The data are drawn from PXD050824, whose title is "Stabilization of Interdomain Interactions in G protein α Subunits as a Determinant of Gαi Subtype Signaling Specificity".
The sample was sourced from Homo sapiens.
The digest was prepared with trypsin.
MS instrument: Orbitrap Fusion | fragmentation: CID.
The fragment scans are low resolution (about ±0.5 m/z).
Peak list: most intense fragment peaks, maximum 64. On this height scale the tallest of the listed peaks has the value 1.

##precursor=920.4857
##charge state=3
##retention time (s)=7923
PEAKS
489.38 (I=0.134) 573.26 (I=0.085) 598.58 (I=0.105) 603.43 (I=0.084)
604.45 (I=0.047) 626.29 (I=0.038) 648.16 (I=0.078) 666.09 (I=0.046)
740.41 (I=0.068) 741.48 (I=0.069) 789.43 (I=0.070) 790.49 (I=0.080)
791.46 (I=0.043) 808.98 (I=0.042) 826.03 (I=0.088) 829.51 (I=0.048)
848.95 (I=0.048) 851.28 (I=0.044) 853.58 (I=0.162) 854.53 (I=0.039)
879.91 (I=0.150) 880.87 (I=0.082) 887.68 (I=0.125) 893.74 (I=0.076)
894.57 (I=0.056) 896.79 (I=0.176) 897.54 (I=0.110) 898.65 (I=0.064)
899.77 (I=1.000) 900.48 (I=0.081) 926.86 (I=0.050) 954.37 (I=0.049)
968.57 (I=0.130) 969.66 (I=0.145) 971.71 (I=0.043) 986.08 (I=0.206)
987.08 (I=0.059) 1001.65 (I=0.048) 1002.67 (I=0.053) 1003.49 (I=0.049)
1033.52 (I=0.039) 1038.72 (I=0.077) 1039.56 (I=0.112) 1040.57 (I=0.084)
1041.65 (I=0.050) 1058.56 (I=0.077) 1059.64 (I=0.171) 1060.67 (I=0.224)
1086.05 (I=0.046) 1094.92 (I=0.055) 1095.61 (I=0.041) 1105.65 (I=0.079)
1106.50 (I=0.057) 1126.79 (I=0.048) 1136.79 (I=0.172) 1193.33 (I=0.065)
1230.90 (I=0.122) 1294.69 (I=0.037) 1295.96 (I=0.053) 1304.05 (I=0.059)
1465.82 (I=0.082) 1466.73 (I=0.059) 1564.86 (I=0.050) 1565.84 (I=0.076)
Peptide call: (tmt)-APEVNLN(deam)APDVDVHGPDWNLK(tmt)
ID confidence: 95%
Modifications: a TMT 6/10/11-plex tag on the N-terminus, deamidation on N7 and a TMT 6/10/11-plex tag on K21
Precursor error: +0.8 ppm
Matched intensity: 33%
Explained peaks: y2 = 489.38 | y8++ = 598.58 | y3 = 603.43 | b5 = 740.41 | y4 = 789.43 | b6 = 853.58 | b6 isotope = 854.53 | b15++ = 879.91 | y14-H2O++ = 887.68 | y14++ = 896.79 | b7 = 968.57 | b17++ = 986.08 | y6 = 1001.65 | b8 = 1039.56 | b9 = 1136.79 | y9 = 1294.69 | b12 = 1465.82 | b12 isotope = 1466.73 | b13 = 1564.86